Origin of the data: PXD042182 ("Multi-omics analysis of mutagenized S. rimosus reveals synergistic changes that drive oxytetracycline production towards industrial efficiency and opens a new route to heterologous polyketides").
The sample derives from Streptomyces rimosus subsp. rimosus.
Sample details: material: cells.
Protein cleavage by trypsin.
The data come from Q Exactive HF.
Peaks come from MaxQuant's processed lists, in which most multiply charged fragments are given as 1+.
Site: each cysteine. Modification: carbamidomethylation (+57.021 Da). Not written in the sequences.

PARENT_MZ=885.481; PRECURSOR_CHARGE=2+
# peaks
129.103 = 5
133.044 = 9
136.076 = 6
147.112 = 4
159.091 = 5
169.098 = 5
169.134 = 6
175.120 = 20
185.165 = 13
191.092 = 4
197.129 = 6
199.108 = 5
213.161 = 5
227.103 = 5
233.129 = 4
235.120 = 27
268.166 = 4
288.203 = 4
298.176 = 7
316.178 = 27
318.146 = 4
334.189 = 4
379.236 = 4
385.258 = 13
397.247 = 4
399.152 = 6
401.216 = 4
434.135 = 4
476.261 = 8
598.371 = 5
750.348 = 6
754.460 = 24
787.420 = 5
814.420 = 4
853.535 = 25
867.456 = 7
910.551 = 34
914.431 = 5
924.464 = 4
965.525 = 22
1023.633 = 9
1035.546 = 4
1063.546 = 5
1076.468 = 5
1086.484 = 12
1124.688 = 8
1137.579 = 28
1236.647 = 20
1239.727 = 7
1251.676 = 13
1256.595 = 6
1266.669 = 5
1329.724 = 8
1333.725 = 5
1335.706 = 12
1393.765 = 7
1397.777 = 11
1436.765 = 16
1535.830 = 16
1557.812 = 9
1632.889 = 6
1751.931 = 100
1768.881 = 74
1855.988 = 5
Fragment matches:
175.120 y1
288.203 y2
385.258 y3
598.371 y5
754.460 y7
853.535 y8
910.551 y9
1023.633 y10
1124.688 y11
1239.727 y12
1397.777 y14
1557.812 y15
213.161 b2
185.165 a2
434.135 CGTD internal
133.044 immonium C(cam)
Candidates: {"VICGTDTLGVGVNVPIR": "99%"}
Modifications: only the fixed ones; Elemental formula: C76H132N22O24S; Explained intensity: 26%; Source protein: Ski2-like helicase (SRIMR7_04570, A0ABY3YTS5); Taxon: Streptomyces rimosus